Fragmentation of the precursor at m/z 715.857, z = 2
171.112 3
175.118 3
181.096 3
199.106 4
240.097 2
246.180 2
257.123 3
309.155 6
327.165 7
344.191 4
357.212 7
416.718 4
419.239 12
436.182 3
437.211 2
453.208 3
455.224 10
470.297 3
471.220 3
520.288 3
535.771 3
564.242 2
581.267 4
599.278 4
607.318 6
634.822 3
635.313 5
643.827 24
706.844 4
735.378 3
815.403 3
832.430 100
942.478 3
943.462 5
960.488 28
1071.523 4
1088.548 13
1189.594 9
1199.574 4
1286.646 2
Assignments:
mz,ion
171.112,int(PT-CO)
175.118,y1
181.096,int(PT-H2O)
199.106,int(PT)
257.123,int(QQ)
309.155,int(PTQ-H2O)
327.165,int(PTQ)
416.718,y7²⁺
419.239,y3
453.208,b5-H2O
455.224,int(PTQQ)
471.220,b5
520.288,y4
535.771,y9-H2O²⁺
581.267,b6-H2O
599.278,b6
607.318,y5
634.822,y11-H2O²⁺
635.313,y11-NH3²⁺
643.827,y11²⁺
706.844,parent-H2O²⁺
735.378,y6
815.403,y7-NH3
832.430,y7
942.478,y8-H2O
943.462,y8-NH3
960.488,y8
1071.523,y9-NH3
1088.548,y9
1189.594,y10
1286.646,y11
Potential peptides:
  GSPTQQPQSTPFR (prob. 99%)
Modifications: none | Molecular formula: C61H95N19O21 | Calculated mass: 1429.6950 Da | Matched intensity: 91% | Bond coverage: 10 of 12 | From protein: Uncharacterized protein (TGME49_294970, A0A125YSB8) | Observed mass: 1429.699 Da | Stretches of unproven order: G1-S2, P11-F12

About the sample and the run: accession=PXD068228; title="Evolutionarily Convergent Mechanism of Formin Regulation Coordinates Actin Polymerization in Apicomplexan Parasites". Species: Toxoplasma gondii ME49. Bead-bound proteins boiled in reducing buffer, partly separated on 12% Bis-Tris gel, Coomassie-stained, excised, reduced, alkylated, trypsin-digested in gel; 2 h C18 nanoLC on Orbitrap Eclipse, data-dependent HCD MS2. The digesting enzyme was trypsin. Spectra were acquired on Orbitrap Eclipse.